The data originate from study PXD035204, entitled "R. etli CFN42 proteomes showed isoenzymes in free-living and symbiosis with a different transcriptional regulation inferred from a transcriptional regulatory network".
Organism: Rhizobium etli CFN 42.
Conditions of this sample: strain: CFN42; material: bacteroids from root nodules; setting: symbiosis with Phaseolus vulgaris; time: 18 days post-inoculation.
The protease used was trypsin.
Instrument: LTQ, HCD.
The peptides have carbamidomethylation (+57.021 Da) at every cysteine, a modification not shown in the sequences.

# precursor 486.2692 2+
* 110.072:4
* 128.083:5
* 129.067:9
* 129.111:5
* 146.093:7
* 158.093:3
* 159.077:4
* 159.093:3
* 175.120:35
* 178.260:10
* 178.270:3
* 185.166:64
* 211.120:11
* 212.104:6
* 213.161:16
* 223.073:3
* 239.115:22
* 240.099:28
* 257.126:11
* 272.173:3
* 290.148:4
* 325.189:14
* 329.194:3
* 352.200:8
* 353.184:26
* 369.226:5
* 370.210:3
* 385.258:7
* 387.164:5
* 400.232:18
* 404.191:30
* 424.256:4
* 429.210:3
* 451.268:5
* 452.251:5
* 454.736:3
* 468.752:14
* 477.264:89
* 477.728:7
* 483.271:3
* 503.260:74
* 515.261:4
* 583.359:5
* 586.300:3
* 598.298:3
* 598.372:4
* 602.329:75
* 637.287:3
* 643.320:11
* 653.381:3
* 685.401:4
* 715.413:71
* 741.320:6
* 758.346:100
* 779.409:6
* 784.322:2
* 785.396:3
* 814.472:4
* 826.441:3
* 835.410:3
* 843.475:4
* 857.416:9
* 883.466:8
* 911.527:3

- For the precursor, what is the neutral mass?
  M = (m/z − 1.00728) × 2 = 970.524 Da.

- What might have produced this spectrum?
  QQIVVNDR
Confidence: secure, 99%

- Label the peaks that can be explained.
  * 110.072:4 ?
* 128.083:5 ?
* 129.067:9 ?
* 129.111:5 ?
* 146.093:7 ?
* 158.093:3 y1-NH3
* 159.077:4 ?
* 159.093:3 ?
* 175.120:35 y1
* 178.260:10 ?
* 178.270:3 ?
* 185.166:64 int IV-CO
* 211.120:11 ?
* 212.104:6 ?
* 213.161:16 int IV
* 223.073:3 ?
* 239.115:22 b2-H2O
* 240.099:28 b2-NH3
* 257.126:11 b2
* 272.173:3 ?
* 290.148:4 y2
* 325.189:14 ?
* 329.194:3 ?
* 352.200:8 b3-H2O
* 353.184:26 b3-NH3
* 369.226:5 ?
* 370.210:3 b3
* 385.258:7 ?
* 387.164:5 y3-NH3
* 400.232:18 ?
* 404.191:30 y3
* 424.256:4 ?
* 429.210:3 ?
* 451.268:5 b4-H2O
* 452.251:5 b4-NH3
* 454.736:3 ?
* 468.752:14 ?
* 477.264:89 precursor-H2O++
* 477.728:7 ?
* 483.271:3 ?
* 503.260:74 y4
* 515.261:4 ?
* 583.359:5 ?
* 586.300:3 ?
* 598.298:3 ?
* 598.372:4 ?
* 602.329:75 y5
* 637.287:3 ?
* 643.320:11 ?
* 653.381:3 ?
* 685.401:4 ?
* 715.413:71 y6
* 741.320:6 ?
* 758.346:100 ?
* 779.409:6 b7-H2O
* 784.322:2 ?
* 785.396:3 ?
* 814.472:4 ?
* 826.441:3 y7-NH3
* 835.410:3 ?
* 843.475:4 y7
* 857.416:9 ?
* 883.466:8 ?
* 911.527:3 ?

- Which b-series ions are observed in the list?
  b2 and b3.

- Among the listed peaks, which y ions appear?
  y1, y2, y3, y4, y5, y6 and y7.